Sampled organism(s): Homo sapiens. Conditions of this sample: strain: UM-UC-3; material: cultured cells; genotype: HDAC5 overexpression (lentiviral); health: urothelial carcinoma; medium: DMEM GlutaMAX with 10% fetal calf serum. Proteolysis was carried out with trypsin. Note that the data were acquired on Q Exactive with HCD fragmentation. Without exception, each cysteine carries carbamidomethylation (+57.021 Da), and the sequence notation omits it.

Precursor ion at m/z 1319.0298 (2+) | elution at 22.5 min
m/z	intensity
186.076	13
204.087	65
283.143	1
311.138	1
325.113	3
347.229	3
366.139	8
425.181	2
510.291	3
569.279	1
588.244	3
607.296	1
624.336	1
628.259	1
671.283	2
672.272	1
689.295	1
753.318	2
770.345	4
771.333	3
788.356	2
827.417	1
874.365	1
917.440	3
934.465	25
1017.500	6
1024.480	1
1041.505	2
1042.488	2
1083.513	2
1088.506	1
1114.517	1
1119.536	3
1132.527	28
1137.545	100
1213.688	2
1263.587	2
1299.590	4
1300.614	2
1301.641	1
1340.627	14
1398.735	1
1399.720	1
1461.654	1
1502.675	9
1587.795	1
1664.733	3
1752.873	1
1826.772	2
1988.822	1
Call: YFN[+1702.5813]YTVK 90%
Matched intensity: 78%
Bond coverage: 5 of 6
Source protein: Procollagen-lysine,2-oxoglutarate 5-dioxygenase 2 (PLOD2, O00469)
Organism: Homo sapiens
Precursor neutral mass: 2636.045 Da
Interpreted peaks: 1137.545 = Y1, 204.087 = oxonium HexNAc, 934.465 = Y0, 1340.627 = Y2, 186.076 = oxonium HexNAc-H2O, 1502.675 = Y3, 366.139 = oxonium HexHexNAc, 770.345 = b6-H2O, 1664.733 = Y4, 588.244 = b4, 771.333 = b6-NH3, 347.229 = y3, 510.291 = y4, 1826.772 = Y5, 788.356 = b6, 671.283 = b5-H2O, 425.181 = b3, 689.295 = b5, 283.143 = a2, 569.279 = Y1++, 672.272 = b5-NH3, 311.138 = b2, 624.336 = y5